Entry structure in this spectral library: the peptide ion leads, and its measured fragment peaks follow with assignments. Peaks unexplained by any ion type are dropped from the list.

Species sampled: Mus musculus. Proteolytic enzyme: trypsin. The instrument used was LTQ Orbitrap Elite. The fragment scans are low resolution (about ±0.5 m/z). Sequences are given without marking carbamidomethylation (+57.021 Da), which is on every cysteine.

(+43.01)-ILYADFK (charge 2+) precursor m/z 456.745
157.04	27	b(1)
270.15	35	b(2)
294.14	11	y(2)
409.23	9	y(3)
433.33	19	b(3)
480.28	27	y(4)
504.34	7	b(4)
643.36	100	y(5)
644.23	4	y(5) 13C
756.44	87	y(6)
757.46	4	y(6) 13C
How sure: 85%